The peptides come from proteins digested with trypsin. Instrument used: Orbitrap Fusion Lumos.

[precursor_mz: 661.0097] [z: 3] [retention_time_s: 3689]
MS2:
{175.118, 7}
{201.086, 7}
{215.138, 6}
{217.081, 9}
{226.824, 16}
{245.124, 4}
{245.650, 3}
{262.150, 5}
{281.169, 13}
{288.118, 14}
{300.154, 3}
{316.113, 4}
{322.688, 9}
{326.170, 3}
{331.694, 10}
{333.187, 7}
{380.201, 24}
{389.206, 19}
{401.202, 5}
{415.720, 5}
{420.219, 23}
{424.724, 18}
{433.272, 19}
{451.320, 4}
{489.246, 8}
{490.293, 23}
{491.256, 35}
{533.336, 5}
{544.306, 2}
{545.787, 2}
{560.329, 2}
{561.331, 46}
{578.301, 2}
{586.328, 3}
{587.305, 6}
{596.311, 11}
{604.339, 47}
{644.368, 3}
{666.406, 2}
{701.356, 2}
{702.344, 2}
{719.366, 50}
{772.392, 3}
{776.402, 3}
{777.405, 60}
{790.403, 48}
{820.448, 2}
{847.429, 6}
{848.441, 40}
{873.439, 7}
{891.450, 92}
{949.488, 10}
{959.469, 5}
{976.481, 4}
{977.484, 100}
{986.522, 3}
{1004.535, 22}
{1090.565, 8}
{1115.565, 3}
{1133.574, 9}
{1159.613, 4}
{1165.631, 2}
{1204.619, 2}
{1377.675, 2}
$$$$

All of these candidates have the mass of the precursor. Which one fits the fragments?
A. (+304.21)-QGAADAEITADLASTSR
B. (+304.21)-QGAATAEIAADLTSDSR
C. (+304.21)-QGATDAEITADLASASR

C; (+304.21)-QGATDAEITADLASASR. Matching the b and y ions to the spectrum gives 5 for A, 5 for B and 20 for C.

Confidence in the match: very high
Annotation: y1 (175.118), y2 (262.150), y3 (333.187), y4 (420.219), y5 (491.256), y6 (604.339), y7 (719.366), y8 (790.403), y9 (891.450), y10 (1004.535), y11 (1133.574), y12 (1204.619), b1 (433.272), b2 (490.293), b3 (561.331), b5 (777.405), b6 (848.441), b7 (977.484), b8 (1090.565), b11 (1377.675), y2-NH3 (245.124), y6-H2O (586.328), y7-H2O (701.356), y7-NH3 (702.344), y8-H2O (772.392), y9-H2O (873.439), y10-H2O (986.522), y11-H2O (1115.565), b3-NH3 (544.306), b4-H2O (644.368), b7-H2O (959.469), a3 (533.336), a6 (820.448), a7 (949.488), internal AE (201.086), internal IT (215.138), internal TD (217.081), internal ATD (288.118), internal ADL (300.154), internal DAE (316.113), internal ITAD (401.202)